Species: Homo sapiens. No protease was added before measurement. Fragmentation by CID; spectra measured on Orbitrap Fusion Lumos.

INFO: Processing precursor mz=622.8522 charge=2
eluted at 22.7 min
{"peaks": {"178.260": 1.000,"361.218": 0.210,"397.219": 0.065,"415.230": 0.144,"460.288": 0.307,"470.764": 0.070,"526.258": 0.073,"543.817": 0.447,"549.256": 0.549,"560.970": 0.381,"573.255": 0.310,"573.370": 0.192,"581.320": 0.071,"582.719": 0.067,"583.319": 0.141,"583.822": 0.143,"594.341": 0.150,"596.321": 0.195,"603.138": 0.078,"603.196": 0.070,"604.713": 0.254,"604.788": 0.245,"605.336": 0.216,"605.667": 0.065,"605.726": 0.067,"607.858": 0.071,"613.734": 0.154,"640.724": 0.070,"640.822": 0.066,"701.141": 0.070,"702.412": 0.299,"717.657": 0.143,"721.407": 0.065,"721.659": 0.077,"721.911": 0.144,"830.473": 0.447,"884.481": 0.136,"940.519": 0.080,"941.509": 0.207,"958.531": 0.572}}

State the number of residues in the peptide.
Residues: 11.

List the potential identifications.
GTKQQEIVVSR 0.99

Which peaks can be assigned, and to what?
[(361.218, "y(3)"), (460.288, "y(4)"), (573.370, "y(5)"), (702.412, "y(6)"), (830.473, "y(7)"), (958.531, "y(8)"), (543.817, "y(9)++"), (594.341, "y(10)++"), (415.230, "b(4)"), (884.481, "b(8)"), (940.519, "y(8)-H2O"), (941.509, "y(8)-NH3"), (470.764, "y(8)-H2O++"), (397.219, "b(4)-H2O"), (526.258, "b(5)-NH3")]

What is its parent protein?
Splicing factor 3B subunit 3 (SF3B3, Q15393), residues 24 to 34.

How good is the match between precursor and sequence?
Against the calculated m/z of 622.8515, the error is +1.1 ppm.